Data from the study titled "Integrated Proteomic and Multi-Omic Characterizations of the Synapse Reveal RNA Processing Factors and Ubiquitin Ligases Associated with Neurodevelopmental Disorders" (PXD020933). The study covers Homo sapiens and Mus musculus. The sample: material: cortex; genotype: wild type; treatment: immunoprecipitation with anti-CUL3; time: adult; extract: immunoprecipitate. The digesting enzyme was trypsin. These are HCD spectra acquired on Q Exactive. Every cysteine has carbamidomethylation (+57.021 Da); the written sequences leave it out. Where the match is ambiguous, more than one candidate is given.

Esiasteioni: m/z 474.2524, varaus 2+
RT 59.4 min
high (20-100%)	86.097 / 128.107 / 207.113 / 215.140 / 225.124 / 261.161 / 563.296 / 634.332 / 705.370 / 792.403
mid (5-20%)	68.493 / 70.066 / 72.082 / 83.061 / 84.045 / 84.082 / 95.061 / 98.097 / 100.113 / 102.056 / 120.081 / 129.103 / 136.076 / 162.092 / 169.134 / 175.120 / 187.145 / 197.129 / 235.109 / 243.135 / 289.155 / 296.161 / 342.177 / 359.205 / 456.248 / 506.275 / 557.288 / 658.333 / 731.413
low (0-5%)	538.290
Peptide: (+42.01)-ISAAGFPSR
Certainty: 0.85
Other candidates: something else (0.15)
Calculated monoisotopic mass: 946.4872 Da | Mass error: +3.2 ppm | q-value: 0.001 | Observed mass: 946.490 Da | Stretches of unproven order: P7-S8
Matched peaks: 128.11 = a1, 86.10 = Imm-L/I, 705.37 = y7, 563.30 = y5, 634.33 = y6, 225.12 = b2-H2O, 792.40 = y8, 215.14 = a2, 120.08 = Imm-F, 70.07 = Imm-P, 175.12 = y1, 296.16 = b3-H2O, 243.14 = b2, 342.18 = y3-NH3, 359.21 = y3, 506.28 = y4